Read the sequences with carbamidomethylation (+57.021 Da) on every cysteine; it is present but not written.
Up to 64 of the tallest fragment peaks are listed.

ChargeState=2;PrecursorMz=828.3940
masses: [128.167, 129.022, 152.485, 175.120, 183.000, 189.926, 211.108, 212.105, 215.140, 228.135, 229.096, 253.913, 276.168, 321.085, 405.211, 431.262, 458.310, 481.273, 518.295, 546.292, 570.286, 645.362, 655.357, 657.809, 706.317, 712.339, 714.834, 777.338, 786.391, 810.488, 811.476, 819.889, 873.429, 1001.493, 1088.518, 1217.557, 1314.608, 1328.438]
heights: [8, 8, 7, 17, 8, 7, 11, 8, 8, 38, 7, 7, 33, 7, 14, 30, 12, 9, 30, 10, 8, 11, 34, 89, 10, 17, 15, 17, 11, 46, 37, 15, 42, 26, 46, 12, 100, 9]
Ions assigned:
| m/z | ion |
|---|---|
| 175.120 | y1 +R |
| 276.168 | y2 +T |
| 405.211 | y3 +E |
| 518.295 | y4 +L |
| 655.357 | y5 +H |
| 786.391 | y6 +M |
| 873.429 | y7 +S |
| 1001.493 | y8 +Q |
| 1088.518 | y9 +S |
| 1217.557 | y10 +E |
| 1314.608 | y11 +P |
| 657.809 | y11²⁺ |
| 714.834 | y12²⁺ +N |
| 228.135 | b2 +LN |
| 706.317 | y12-NH3²⁺ |
| 211.108 | b2-NH3 |
| 819.889 | prec-NH3²⁺ |
| 212.105 | internal-NP |
| 229.096 | internal-NN |
First choice: LNNPESQSMHLETR
Probability correct: 0.99
Formula: C67H110N22O25S
Calculated monoisotopic mass: 1654.7733 Da
Source protein: Eukaryotic translation initiation factor 3 subunit A (EIF3A, Q14152)
Protein positions: 220-233
Organism: Homo sapiens
Measured neutral mass: 1654.773 Da
Order not shown by the fragments: L1-N2

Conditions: Taxonomy: Homo sapiens. Sample details: material: cultured cells; method: SILAC triplex (light, medium, heavy), Q Exactive HCD DDA; mixed cell types: embryonic stem cells, embryonic stem cell-derived MSC, bone marrow-derived MSC; extract: cytosolic protein fraction; fraction: 5. Which fragmentation method? HCD.